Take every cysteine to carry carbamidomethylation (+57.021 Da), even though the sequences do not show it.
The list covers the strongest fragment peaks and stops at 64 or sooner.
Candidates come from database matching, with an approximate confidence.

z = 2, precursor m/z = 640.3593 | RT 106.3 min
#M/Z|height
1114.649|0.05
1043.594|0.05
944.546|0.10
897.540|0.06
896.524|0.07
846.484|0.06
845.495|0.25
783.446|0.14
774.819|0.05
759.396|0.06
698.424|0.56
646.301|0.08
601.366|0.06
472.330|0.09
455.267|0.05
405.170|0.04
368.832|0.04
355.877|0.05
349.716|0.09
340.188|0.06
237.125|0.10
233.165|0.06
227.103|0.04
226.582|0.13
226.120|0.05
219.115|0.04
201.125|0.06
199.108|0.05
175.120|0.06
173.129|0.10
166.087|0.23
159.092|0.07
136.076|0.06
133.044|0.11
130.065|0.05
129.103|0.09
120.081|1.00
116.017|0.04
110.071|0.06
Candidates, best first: {"LPPFITNLFAF": "99%"}
PTMs: none; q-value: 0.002; Cleavage: one end was not made by the enzyme
Matched peaks: 166.087: y1+ | 237.125: y2+ | 455.267: b4+ | 783.446: b7+ | 896.524: b8+ | 1043.594: b9+ | 1114.649: b10+ | 219.115: y2-H2O+ | 120.081: immonium F

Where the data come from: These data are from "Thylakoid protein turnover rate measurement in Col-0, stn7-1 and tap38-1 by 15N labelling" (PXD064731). The sample comes from Arabidopsis thaliana. Sample details: strain: Col-0; genotype: wild type; treatment: 15N metabolic labelling. Digestion enzyme: trypsin. Note that the data were acquired on Orbitrap Exploris 240 with HCD fragmentation.